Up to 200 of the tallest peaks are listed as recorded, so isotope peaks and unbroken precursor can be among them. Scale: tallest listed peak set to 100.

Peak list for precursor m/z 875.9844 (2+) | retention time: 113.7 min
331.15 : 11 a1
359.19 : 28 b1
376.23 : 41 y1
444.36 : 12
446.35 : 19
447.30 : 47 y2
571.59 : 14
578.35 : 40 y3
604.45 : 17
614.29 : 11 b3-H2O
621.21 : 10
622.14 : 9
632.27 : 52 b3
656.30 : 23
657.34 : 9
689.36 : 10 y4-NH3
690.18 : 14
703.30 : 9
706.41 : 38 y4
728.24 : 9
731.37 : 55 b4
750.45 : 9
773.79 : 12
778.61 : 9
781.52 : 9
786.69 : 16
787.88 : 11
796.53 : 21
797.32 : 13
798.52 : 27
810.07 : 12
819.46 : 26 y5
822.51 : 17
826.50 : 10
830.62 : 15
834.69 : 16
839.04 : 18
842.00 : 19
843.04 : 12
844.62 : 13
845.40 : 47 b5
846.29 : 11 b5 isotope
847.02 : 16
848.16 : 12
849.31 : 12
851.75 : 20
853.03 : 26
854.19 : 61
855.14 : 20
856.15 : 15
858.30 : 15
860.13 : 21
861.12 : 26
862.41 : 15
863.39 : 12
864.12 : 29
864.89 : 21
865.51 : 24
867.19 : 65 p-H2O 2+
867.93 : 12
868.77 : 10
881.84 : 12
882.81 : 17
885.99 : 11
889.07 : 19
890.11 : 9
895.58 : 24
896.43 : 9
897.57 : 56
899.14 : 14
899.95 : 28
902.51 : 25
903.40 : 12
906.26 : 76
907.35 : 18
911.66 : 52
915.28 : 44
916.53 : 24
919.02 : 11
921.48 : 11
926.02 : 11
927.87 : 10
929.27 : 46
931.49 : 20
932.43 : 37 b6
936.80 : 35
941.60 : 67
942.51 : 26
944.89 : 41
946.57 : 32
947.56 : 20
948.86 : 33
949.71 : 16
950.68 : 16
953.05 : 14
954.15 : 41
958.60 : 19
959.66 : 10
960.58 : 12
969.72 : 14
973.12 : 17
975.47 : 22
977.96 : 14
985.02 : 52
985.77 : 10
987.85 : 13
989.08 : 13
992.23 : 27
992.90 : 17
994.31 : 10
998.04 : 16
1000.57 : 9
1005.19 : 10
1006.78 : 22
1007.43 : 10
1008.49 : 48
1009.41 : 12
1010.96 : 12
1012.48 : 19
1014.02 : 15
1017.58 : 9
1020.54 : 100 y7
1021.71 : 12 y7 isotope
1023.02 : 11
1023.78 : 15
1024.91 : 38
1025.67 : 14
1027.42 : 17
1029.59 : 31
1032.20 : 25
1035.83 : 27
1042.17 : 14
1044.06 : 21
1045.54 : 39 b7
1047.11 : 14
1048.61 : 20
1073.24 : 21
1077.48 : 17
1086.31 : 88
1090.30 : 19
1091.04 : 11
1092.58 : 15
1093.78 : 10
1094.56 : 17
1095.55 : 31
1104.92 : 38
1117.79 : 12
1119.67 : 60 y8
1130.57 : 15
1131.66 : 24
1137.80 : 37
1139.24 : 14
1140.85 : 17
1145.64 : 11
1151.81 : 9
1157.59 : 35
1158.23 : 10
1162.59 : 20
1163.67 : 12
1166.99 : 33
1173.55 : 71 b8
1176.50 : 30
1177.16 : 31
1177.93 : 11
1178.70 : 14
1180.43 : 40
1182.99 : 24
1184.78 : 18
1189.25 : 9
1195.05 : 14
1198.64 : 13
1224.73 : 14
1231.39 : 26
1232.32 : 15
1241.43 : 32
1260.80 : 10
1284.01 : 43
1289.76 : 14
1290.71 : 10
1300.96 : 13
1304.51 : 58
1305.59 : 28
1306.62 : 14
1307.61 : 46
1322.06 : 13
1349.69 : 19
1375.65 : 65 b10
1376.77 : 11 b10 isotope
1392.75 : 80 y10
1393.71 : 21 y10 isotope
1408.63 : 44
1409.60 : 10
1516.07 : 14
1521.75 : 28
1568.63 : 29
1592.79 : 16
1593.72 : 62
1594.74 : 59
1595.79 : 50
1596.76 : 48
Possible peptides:
1. [TMT6plex]-ESWVNSLQMAK[TMT6plex] [0.99]
Molecular formula: C72[13C]8H129N17[15N]2O22S; Intensity explained: 21%; Bond coverage: 9 of 10; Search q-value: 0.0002; Protein: Rho guanine nucleotide exchange factor 10 (ARHGEF10, O15013); Stretches of unproven order: S2-W3

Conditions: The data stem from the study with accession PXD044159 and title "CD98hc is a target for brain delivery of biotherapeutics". Sample origin: Homo sapiens. Peptides were produced with trypsin as the protease. Instrument and fragmentation method: Orbitrap Fusion, CID. Fragment tolerance: 0.5 m/z.